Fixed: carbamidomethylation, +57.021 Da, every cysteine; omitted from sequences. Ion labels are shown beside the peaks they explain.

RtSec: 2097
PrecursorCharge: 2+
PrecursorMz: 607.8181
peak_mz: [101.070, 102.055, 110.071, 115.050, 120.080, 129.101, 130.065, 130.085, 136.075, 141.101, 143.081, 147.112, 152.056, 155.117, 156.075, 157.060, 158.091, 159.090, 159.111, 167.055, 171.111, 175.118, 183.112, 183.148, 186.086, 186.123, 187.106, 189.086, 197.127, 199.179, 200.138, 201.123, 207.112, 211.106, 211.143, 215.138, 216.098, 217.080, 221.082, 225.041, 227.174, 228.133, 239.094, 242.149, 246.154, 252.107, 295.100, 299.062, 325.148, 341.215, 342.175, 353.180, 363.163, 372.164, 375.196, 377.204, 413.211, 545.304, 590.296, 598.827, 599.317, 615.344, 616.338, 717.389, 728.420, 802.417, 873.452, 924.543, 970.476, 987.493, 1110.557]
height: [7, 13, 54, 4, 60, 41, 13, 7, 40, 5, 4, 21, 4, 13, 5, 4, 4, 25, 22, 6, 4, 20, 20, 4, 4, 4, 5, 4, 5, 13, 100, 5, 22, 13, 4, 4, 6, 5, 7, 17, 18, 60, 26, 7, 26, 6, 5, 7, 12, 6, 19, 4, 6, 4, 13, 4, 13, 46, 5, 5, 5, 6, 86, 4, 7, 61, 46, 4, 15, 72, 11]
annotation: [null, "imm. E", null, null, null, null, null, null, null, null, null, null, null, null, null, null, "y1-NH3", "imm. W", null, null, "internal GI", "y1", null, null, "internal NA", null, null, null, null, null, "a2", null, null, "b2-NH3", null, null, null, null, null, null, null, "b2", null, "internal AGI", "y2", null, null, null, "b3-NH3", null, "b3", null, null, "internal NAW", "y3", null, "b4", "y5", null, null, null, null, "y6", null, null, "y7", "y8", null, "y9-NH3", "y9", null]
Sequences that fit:
* NLNAWAGIEAR: 0.99
Theoretical neutral mass: 1213.6204 Da | Intensity explained: 54% | Backbone bonds with an ion: 8 of 10 | From protein: VisC protein (VC_2474, Q9KP99) | Residues: 63-73 | Observed mass: 1213.622 Da | Order not fixed by the main ion series: N1-L2, G7-I8

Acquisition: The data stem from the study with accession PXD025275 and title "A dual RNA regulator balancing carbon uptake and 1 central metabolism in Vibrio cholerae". Organism of origin: Vibrio cholerae O1 biovar El Tor str. N16961. Sample conditions: material: cell lysate immunoprecipitate; genotype: wild type with empty vector control; treatment: anti-FLAG pull-down; medium: LB; time: mid-log phase. The digest was prepared with trypsin. How were the spectra acquired? On Q Exactive Plus, using HCD.